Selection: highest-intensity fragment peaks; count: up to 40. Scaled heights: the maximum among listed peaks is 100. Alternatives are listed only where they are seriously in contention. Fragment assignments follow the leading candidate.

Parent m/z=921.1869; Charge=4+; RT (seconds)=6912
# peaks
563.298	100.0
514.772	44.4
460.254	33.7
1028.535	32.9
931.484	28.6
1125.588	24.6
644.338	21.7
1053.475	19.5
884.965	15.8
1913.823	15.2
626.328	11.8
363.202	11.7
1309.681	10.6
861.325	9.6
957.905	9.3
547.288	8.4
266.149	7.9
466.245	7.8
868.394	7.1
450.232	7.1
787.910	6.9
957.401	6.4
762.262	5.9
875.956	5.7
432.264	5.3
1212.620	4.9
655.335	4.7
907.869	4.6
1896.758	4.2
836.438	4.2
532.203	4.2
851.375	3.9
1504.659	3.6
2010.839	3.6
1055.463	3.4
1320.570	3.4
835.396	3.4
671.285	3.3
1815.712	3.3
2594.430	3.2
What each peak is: 931.48 = y11 | 466.25 = y11++ | 1028.54 = y12 +P | 514.77 = y12++ | 1125.59 = y13 +P | 563.30 = y13++ | 1212.62 = y14 +S | 1309.68 = y15 +P | 655.34 = y15++ | 787.91 = y18++ +PPA | 836.44 = y19++ +P | 884.97 = y20++ +P | 868.39 = b7 | 1053.48 = b9 +GQ | 907.87 = b16++ | 957.40 = b17++ +V | 2010.84 = b18 +P | 875.96 = y20-H2O++ | 851.38 = b7-NH3 | 1896.76 = b17-NH3 | 266.15 = internal PPA | 363.20 = internal PPPA | 450.23 = internal PPAPS | 460.25 = internal PPPPA | 532.20 = internal PGFN(deam)D | 547.29 = internal PPPAPS | 957.91 = b17++ iso1
Possible sequences: {"FAKC(cam)DFVGQPGFN(deam)DDDVPPPPAPSPPPSAASAAASAK": "80%", "another sequence or form": "20%"}
Precursor neutral mass: 3680.718 Da

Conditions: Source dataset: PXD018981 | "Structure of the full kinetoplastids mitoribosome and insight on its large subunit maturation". Species in the dataset: Leishmania tarentolae and Trypanosoma cruzi cruzi. Proteolysis: trypsin. The spectra were recorded on Q Exactive.